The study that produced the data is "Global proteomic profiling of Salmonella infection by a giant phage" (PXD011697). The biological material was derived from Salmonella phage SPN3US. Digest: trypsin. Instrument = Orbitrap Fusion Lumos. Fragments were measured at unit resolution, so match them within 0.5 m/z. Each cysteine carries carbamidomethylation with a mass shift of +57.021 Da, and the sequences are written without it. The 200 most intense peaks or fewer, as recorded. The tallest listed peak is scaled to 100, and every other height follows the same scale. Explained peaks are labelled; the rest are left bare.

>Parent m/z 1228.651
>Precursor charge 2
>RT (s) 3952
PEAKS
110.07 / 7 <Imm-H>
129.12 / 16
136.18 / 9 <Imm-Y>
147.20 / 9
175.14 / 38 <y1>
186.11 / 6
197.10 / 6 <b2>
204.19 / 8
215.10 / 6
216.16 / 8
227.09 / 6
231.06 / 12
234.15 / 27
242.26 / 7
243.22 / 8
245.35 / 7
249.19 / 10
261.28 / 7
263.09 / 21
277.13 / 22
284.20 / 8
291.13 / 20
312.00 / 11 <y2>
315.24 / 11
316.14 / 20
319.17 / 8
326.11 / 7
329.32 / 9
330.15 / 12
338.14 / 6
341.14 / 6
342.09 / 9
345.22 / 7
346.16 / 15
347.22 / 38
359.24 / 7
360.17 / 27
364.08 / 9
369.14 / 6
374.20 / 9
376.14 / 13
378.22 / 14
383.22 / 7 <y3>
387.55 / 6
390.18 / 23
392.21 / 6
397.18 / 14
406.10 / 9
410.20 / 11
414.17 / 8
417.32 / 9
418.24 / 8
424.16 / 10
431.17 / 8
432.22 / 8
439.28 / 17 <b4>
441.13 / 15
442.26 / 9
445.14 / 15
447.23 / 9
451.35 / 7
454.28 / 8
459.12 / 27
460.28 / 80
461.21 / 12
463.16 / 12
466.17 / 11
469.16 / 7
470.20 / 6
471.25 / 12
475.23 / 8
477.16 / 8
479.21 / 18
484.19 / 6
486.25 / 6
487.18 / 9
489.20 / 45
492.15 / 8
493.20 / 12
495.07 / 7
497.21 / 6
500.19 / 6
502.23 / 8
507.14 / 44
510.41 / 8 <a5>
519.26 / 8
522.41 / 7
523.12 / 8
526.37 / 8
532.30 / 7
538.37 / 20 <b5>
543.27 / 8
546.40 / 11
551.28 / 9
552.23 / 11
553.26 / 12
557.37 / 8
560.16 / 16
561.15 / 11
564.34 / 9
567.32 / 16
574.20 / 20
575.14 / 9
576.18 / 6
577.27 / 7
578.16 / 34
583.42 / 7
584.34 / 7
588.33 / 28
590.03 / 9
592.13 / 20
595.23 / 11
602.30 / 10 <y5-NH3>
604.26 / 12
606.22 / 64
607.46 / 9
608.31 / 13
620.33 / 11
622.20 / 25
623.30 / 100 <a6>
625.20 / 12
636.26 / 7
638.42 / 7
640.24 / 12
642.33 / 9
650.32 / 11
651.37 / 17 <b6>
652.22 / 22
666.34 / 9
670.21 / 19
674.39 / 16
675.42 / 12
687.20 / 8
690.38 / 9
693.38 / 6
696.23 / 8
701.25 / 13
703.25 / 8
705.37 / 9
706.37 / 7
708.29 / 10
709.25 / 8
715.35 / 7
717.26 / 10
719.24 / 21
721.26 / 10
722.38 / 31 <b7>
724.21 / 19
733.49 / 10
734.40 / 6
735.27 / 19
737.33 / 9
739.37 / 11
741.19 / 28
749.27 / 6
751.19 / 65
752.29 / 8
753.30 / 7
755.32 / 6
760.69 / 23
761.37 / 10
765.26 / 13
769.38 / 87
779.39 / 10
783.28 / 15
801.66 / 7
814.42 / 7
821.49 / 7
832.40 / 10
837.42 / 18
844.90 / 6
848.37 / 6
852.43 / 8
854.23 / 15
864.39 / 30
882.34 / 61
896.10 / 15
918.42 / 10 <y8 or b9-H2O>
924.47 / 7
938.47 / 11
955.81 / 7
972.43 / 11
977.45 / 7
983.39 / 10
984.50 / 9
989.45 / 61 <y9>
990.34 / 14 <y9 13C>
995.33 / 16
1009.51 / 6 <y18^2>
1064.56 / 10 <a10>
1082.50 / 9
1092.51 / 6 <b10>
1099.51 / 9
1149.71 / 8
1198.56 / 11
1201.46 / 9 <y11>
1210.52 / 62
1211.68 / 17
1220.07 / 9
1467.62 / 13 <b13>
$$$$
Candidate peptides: {"(+26)-LGIEVIAVDRYPDAPAMHVAHR": "35%"}
Measured neutral mass: 2455.287 Da